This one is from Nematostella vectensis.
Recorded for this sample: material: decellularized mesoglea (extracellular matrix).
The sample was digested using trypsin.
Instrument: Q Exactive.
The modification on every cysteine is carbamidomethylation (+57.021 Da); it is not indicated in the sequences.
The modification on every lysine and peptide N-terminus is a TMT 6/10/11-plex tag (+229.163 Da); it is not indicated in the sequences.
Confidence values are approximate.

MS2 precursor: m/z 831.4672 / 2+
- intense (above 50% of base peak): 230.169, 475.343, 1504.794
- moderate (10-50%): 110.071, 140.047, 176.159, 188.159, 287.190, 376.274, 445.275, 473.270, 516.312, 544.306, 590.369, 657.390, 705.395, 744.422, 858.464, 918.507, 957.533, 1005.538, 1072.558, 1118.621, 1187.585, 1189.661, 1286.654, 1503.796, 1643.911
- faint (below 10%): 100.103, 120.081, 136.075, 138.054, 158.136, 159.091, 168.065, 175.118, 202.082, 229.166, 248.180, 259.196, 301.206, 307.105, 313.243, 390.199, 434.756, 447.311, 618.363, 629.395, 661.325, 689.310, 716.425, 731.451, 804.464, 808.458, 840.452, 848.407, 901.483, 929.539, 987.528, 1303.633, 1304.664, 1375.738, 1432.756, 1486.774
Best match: GWALSNVDDVK [very strong, 99%]
Modifications: only the fixed ones; Formula: C69[13C]8H122N16[15N]2O22; Precursor mass error: +0.5 ppm; Explained intensity: 72%; Bond coverage: 10 of 10; Organism: Nematostella vectensis; Stretches of unproven order: none
Fragment annotation:
ion	m/z
y1 +K	376.274
y2 +V	475.343
y3 +D	590.369
y4 +D	705.395
y5 +V	804.464
y6 +N	918.507
y7 +S	1005.538
y8 +L	1118.621
y9 +A	1189.661
y10 +W	1375.738
b1 +G	287.190
b2 +W	473.270
b3 +A	544.306
b4 +L	657.390
b5 +S	744.422
b6 +N	858.464
b7 +V	957.533
b8 +D	1072.558
b9 +D	1187.585
b10 +V	1286.654
y6-NH3	901.483
y7-H2O	987.528
b6-H2O	840.452
a1	259.196
a2	445.275
a3	516.312
a4	629.395
a5	716.425
a7	929.539
SN internal	202.082
immonium W	159.091
whole tag	230.169